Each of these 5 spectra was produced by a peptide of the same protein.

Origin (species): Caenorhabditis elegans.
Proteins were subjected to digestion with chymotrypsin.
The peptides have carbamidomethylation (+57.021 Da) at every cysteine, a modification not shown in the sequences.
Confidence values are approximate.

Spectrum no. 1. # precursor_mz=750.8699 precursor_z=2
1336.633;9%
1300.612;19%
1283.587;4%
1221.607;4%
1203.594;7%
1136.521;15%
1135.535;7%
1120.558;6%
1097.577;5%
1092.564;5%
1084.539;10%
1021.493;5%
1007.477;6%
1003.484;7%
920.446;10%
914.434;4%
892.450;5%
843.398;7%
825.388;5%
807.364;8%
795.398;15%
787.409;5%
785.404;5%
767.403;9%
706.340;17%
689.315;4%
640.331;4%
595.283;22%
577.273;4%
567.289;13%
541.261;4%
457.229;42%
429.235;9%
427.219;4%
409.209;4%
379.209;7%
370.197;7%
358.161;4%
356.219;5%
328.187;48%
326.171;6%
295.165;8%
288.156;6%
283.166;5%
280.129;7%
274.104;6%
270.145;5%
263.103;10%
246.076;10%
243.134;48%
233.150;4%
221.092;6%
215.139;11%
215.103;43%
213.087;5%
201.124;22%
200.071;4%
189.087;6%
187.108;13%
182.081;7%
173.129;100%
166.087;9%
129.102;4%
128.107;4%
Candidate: SISEGLAHPDLTNF
Conf.: 0.99
Assignments:
| m/z | ion |
|---|---|
| 166.087 | y1 |
| 173.129 | a2 |
| 201.124 | b2 |
| 263.103 | y2-NH3 |
| 270.145 | b3-H2O |
| 274.104 | internal SEG |
| 280.129 | y2 |
| 288.156 | b3 |
| 326.171 | internal PDL |
| 379.209 | internal GLAH |
| 427.219 | internal PDLT |
| 541.261 | internal PDLTN |
| 640.331 | b7-H2O |
| 689.315 | y6-NH3 |
| 706.340 | y6 |
| 767.403 | a8 |
| 795.398 | b8 |
| 825.388 | y7-H2O |
| 843.398 | y7 |
| 892.450 | b9 |
| 914.434 | y8 |
| 1007.477 | b10 |
| 1084.539 | y10 |
| 1092.564 | a11 |
| 1120.558 | b11 |
| 1203.594 | b12-H2O |
| 1221.607 | b12 |
| 1283.587 | y12-NH3 |
| 1300.612 | y12 |

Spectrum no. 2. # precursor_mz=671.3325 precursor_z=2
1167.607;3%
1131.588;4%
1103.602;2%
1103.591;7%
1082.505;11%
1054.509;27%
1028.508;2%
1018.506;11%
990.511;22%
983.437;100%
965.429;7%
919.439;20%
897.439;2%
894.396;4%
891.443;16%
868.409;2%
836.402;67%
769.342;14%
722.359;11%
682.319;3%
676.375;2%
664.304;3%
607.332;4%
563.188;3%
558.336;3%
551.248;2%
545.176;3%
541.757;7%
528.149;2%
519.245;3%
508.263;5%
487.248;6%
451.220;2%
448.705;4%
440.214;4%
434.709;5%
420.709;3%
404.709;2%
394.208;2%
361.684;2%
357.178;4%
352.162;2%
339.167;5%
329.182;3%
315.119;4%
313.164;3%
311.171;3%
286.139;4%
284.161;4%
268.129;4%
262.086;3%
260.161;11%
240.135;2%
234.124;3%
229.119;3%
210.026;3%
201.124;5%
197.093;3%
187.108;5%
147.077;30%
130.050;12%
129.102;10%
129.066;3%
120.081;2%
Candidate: DVHRVDNM(ox)VIQ
Conf.: 0.99
Assignments:
| m/z | ion |
|---|---|
| 129.066 | y1-H2O |
| 130.050 | y1-NH3 |
| 147.077 | y1 |
| 187.108 | a2 |
| 197.093 | b2-H2O |
| 260.161 | y2 |
| 262.086 | internal NM(ox) |
| 352.162 | b3 |
| 361.684 | b6 2+ |
| 487.248 | y8-NH3 2+ |
| 508.263 | b4 |
| 541.757 | b9 2+ |
| 607.332 | b5 |
| 722.359 | b6 |
| 836.402 | b7 |
| 919.439 | b8-CH4SO |
| 965.429 | b8-H2O |
| 983.437 | b8 |
| 990.511 | y8 |
| 1018.506 | b9-CH4SO |
| 1054.509 | a9 |
| 1082.505 | b9 |
| 1131.588 | b10-CH4SO |

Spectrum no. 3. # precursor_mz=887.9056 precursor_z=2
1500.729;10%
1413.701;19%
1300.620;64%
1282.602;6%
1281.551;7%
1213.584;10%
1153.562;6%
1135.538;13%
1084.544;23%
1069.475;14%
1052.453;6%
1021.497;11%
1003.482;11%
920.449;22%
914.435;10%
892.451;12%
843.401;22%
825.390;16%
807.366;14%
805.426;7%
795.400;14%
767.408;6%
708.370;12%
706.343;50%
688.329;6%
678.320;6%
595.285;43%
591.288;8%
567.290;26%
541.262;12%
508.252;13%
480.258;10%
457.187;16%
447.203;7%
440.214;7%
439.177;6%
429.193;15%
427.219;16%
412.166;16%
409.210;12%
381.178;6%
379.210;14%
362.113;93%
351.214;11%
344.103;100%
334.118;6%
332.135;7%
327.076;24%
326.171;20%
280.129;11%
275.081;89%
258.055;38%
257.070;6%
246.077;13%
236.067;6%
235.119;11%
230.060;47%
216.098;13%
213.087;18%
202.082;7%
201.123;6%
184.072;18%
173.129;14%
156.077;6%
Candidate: CNSISEGLAHPDLTNF
Conf.: 0.99
Assignments:
| m/z | ion |
|---|---|
| 173.129 | internal SI-CO |
| 184.072 | internal NS-H2O |
| 201.123 | internal SI |
| 202.082 | internal NS |
| 213.087 | internal PD |
| 216.098 | internal TN |
| 235.119 | internal HP |
| 257.070 | b2-H2O |
| 258.055 | b2-NH3 |
| 275.081 | b2 |
| 280.129 | y2 |
| 326.171 | internal PDL |
| 334.118 | a3 |
| 344.103 | b3-H2O |
| 362.113 | b3 |
| 379.210 | internal GLAH |
| 381.178 | y3 |
| 427.219 | internal PDLT |
| 457.187 | b4-H2O |
| 541.262 | internal PDLTN |
| 688.329 | y6-H2O |
| 706.343 | y6 |
| 825.390 | y7-H2O |
| 843.401 | y7 |
| 914.435 | y8 |
| 1052.453 | b10-NH3 |
| 1069.475 | b10 |
| 1084.544 | y10 |
| 1213.584 | y11 |
| 1281.551 | b12 |
| 1282.602 | y12-H2O |
| 1300.620 | y12 |
| 1413.701 | y13 |
| 1500.729 | y14 |

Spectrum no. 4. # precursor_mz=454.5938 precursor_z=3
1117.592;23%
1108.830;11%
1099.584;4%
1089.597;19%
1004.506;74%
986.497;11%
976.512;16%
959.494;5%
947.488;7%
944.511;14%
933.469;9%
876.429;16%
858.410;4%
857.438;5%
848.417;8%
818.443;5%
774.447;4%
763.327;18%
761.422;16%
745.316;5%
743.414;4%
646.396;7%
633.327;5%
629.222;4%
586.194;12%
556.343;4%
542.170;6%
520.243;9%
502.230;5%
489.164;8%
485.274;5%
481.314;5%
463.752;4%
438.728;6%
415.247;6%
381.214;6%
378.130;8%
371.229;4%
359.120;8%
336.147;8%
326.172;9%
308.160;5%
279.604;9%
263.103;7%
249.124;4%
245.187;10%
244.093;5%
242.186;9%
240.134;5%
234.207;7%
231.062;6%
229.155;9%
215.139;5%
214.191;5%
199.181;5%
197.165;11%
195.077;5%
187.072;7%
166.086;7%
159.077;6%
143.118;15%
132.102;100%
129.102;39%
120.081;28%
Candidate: KIKEFDDAGLIL
Conf.: 0.99
Assignments:
| m/z | ion |
|---|---|
| 120.081 | immonium F |
| 132.102 | y1 |
| 159.077 | internal DA-CO |
| 187.072 | internal DA |
| 214.191 | a2 |
| 231.062 | internal DD |
| 242.186 | b2 |
| 244.093 | internal DAG |
| 245.187 | y2 |
| 263.103 | internal FD |
| 359.120 | internal DDAG |
| 371.229 | internal IKE |
| 378.130 | internal FDD |
| 381.214 | b6 2+ |
| 438.728 | b7 2+ |
| 481.314 | b4-H2O |
| 520.243 | internal KEFD |
| 646.396 | b5 |
| 743.414 | b6-H2O |
| 761.422 | b6 |
| 947.488 | b8 |
| 976.512 | a9 |
| 986.497 | b9-H2O |
| 1004.506 | b9 |
| 1089.597 | a10 |
| 1099.584 | b10-H2O |
| 1117.592 | b10 |

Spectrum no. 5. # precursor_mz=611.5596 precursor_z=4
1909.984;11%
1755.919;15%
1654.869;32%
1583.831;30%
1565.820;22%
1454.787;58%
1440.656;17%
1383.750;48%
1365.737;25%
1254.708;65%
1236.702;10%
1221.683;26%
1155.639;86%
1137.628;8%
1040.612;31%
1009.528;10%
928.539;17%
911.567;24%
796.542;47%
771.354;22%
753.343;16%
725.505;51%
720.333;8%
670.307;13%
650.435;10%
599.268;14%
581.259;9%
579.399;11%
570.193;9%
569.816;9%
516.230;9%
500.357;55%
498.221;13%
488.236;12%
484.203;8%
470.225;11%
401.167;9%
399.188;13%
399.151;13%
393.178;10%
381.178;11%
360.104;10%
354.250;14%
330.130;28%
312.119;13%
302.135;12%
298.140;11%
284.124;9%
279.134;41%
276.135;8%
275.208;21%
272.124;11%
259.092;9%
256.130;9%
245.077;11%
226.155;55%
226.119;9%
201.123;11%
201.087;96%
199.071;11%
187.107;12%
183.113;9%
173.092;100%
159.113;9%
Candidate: AEESVTATAEAEVDEDAPKPKKK
Conf.: 0.99
Assignments:
| m/z | ion |
|---|---|
| 159.113 | internal SV-CO |
| 173.092 | a2 |
| 183.113 | internal VT-H2O |
| 187.107 | internal SV |
| 201.087 | b2 |
| 201.123 | internal VT |
| 226.155 | internal PK |
| 245.077 | internal DE |
| 259.092 | internal EE |
| 272.124 | internal AEA |
| 275.208 | y2 |
| 284.124 | internal DAP |
| 302.135 | a3 |
| 312.119 | b3-H2O |
| 330.130 | b3 |
| 354.250 | internal KPK |
| 360.104 | internal DED |
| 399.151 | b4-H2O |
| 401.167 | internal AEAE |
| 488.236 | a5 |
| 498.221 | b5-H2O |
| 500.357 | y4 |
| 516.230 | b5 |
| 579.399 | internal PKPKK |
| 599.268 | b6-H2O |
| 670.307 | b7-H2O |
| 725.505 | y6 |
| 771.354 | b8-H2O |
| 796.542 | y7 |
| 911.567 | y8 |
| 1040.612 | y9 |
| 1137.628 | y10-H2O |
| 1155.639 | y10 |
| 1236.702 | y11-H2O |
| 1254.708 | y11 |
| 1365.737 | y12-H2O |
| 1383.750 | y12 |
| 1454.787 | y13 |
| 1565.820 | y14-H2O |
| 1583.831 | y14 |
| 1654.869 | y15 |
| 1755.919 | y16 |
| 1909.984 | y18-H2O |

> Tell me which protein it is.
Nucleolar protein 56 (nol-56, Q21276).

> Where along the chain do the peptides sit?
KIKEFDDAGLIL (20-31), CNSISEGLAHPDLTNF (66-81), SISEGLAHPDLTNF (68-81), DVHRVDNMVIQ (163-173), AEESVTATAEAEVDEDAPKPKKK (456-478).

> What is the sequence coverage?
Of 486 residues, they cover 62 (13%).